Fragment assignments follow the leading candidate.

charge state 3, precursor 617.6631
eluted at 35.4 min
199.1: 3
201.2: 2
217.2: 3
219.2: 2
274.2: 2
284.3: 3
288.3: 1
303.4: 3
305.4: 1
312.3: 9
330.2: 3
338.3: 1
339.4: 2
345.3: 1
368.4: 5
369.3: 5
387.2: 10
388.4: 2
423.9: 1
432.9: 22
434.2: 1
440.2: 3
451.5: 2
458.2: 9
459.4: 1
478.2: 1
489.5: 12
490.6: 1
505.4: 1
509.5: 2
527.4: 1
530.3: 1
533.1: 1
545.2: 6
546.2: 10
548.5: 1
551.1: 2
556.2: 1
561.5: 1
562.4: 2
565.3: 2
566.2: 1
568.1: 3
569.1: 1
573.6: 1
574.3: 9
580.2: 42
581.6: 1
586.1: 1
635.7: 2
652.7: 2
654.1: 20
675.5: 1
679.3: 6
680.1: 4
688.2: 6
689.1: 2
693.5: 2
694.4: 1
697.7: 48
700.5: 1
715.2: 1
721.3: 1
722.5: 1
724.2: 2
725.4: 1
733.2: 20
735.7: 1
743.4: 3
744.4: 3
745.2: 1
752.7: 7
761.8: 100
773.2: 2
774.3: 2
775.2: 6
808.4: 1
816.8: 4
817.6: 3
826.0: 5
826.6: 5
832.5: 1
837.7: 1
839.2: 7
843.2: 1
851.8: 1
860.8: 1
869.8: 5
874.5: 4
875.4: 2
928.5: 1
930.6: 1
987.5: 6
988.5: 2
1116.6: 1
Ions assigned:
| m/z | ion |
|---|---|
| 761.8 | y11²⁺ |
| 697.7 | y9²⁺ |
| 580.2 | y13³⁺ |
| 432.9 | y4²⁺ |
| 654.1 | y8²⁺ |
| 733.2 | y10²⁺ |
| 489.5 | y5²⁺ |
| 546.2 | y6²⁺ |
| 387.2 | b4 |
| 312.3 | b3-H2O |
| 458.2 | b5 |
| 574.3 | y13-H2O³⁺ |
| 839.2 | b13²⁺ |
| 775.2 | b12²⁺ |
| 987.5 | b10 |
| 826.0 | y12²⁺ |
| 369.3 | b4-H2O |
| 869.8 | y13²⁺ |
| 368.4 | y3²⁺ |
| 874.5 | b9 |
| 330.2 | b3 |
| 440.2 | b5-H2O |
| 388.4 | b4 iso1 |
| 201.2 | b2 |
| 988.5 | b10 iso1 |
| 875.4 | b9 iso1 |
| 459.4 | b5 iso1 |
Rank 1: [+42.0106]-ASEGASSEIIEK[+304.2054]QR
Est. probability: 0.99
Precursor error: -0.7 ppm; Bond coverage: 12 of 13; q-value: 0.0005; Stretches of unproven order: S7-E8

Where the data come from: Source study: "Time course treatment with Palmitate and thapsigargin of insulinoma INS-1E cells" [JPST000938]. The biological material was derived from Rattus rattus. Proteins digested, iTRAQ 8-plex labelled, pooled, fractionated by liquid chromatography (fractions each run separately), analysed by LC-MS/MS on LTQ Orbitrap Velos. Sample details: material: INS-1E insulinoma cells; strain: INS-1E. Proteins were subjected to digestion with trypsin. Run on LTQ Orbitrap Velos, fragmented with CID. Fragment tolerance: 0.5 m/z.